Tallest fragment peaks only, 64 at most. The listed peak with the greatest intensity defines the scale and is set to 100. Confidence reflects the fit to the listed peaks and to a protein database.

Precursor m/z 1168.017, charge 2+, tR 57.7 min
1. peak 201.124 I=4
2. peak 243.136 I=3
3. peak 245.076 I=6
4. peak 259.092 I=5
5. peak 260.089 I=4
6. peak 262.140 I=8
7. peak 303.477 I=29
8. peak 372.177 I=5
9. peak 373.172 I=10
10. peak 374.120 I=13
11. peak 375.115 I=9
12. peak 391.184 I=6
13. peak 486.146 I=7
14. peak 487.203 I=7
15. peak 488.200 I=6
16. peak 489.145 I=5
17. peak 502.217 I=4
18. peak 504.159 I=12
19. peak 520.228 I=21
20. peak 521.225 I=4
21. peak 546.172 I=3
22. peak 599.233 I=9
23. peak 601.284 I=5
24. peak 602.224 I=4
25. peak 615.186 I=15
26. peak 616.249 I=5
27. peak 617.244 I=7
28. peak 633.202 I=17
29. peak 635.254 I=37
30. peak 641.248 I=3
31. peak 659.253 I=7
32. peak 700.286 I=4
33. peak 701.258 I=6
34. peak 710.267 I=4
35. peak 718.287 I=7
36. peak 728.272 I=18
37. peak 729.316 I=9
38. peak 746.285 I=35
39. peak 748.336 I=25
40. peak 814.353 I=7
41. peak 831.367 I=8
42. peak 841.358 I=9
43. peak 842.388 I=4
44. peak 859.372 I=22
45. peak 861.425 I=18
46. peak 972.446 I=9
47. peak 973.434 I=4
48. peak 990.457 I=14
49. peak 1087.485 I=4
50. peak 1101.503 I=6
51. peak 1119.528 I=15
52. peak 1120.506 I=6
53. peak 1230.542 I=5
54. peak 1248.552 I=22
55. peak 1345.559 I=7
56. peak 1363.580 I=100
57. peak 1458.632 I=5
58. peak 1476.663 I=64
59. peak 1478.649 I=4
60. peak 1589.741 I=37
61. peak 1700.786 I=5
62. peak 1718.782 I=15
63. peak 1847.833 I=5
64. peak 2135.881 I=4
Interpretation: ISGDDEELIDEEELLDEEDK
How sure: 0.99
Elemental formula: C96H151N21O46
Calculated mass: 2334.0122 Da
Cleavages seen: 15 of 19
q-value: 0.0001
Protein's organism: Drosophila melanogaster
Order taken from the database: I1-S2, G3-D4, D19-K20
Interpreted peaks:
ion	m/z
y11	1363.580
y12	1476.663
y5	635.254
y13	1589.741
b7	746.285
y6	748.336
y10	1248.552
b8	859.372
y4	520.228
y7	861.425
b7-H2O	728.272
y14	1718.782
y8	990.457
internal-DEE	374.120
b4	373.172
b8-H2O	841.358
b6-H2O	599.233
internal-SGDD	375.115
b9	972.446
y2	262.140
internal-DEEL	487.203
b6	617.244
b12	1345.559
a7	718.287
b5	488.200
y3	391.184
y9-H2O	1101.503
internal-DE	245.076
y10-H2O	1230.542
internal-EEL	372.177
internal-DDEE	489.145
y15	1847.833
b15	1700.786
internal-EE	259.092
y8-NH3	973.434
y4-H2O	502.217
b2	201.124
internal-SGD	260.089
b10	1087.485
internal-EL	243.136

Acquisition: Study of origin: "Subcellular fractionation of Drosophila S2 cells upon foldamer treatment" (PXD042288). Organism of origin: Drosophila melanogaster. Sample details: material: cultured cells; medium: Schneider's Drosophila medium; time: 48 h. Protein cleavage by trypsin. Spectra were recorded on Q Exactive HF using HCD fragmentation.